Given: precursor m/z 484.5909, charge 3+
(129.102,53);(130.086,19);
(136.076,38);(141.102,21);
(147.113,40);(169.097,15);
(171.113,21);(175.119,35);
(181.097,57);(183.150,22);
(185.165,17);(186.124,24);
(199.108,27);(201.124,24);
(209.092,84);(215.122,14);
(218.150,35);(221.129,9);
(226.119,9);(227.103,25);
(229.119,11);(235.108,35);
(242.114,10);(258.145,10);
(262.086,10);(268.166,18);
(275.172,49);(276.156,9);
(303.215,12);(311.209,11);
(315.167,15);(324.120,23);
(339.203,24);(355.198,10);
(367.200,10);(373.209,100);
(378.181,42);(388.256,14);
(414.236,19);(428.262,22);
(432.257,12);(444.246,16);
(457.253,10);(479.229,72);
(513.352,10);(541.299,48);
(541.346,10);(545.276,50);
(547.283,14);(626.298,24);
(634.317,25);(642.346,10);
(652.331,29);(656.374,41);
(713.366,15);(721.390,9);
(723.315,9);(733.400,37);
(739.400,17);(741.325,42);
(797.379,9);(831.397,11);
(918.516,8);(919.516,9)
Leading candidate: (+57.02)-KEVMPAPTPAPEK, 60%; K(+57.02)EVMPAPTPAPEK, 25%
Measured neutral mass: 1450.751 Da
Explained peaks, taking the likeliest candidate: 147.113 -> y1, 276.156 -> y2, 373.209 -> y3, 444.246 -> y4, 541.299 -> y5, 642.346 -> y6, 739.400 -> y7, 186.124 -> b1, 315.167 -> b2, 414.236 -> b3, 545.276 -> b4, 713.366 -> b6, 129.102 -> y1-H2O, 130.086 -> y1-NH3, 258.145 -> y2-H2O, 355.198 -> y3-H2O, 721.390 -> y7-H2O, 199.108 -> b3-NH3++, 367.200 -> PAPT internal

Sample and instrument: Organism: Fusobacterium nucleatum subsp. nucleatum ATCC 23726. Conditions of this sample: strain: ATCC 23726; material: cells; genome: NZ_CP028109.1. Enzyme: trypsin. Tandem mass spectra were obtained on Orbitrap Fusion by means of HCD fragmentation.